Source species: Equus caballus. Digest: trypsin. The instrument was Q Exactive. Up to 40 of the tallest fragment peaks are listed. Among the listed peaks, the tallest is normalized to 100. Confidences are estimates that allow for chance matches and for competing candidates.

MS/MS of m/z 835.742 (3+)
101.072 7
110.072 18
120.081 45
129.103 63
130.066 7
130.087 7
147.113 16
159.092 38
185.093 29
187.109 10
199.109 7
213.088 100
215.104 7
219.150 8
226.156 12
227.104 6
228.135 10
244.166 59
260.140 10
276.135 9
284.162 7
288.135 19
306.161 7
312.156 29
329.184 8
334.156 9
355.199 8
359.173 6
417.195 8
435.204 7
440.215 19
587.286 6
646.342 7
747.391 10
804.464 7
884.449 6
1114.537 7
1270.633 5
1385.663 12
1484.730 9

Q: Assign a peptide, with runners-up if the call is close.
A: PDVQFTWFVDGVETHTATTEPK (0.99)

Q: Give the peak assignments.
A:
| m/z | ion |
|---|---|
| 147.113 | y1 |
| 244.166 | y2 |
| 187.109 | y3(2+) |
| 646.342 | y6 |
| 747.391 | y7 |
| 884.449 | y8 |
| 1114.537 | y10 |
| 1270.633 | y12 |
| 1385.663 | y13 |
| 1484.730 | y14 |
| 213.088 | b2 |
| 312.156 | b3 |
| 440.215 | b4 |
| 587.286 | b5 |
| 129.103 | y1-H2O |
| 130.087 | y1-NH3 |
| 226.156 | y2-H2O |
| 355.199 | y3-H2O |
| 185.093 | a2 |
| 284.162 | a3 |
| 199.109 | int. EP-CO |
| 215.104 | int. DV |
| 227.104 | int. EP |
| 228.135 | int. VQ |
| 260.140 | int. TW-CO |
| 276.135 | int. QF |
| 288.135 | int. TW |
| 306.161 | int. WF-CO |
| 334.156 | int. WF |
| 417.195 | int. FTW-H2O |
| 435.204 | int. FTW |
| 101.072 | immonium Q |
| 110.072 | immonium H |
| 120.081 | immonium F |
| 159.092 | immonium W |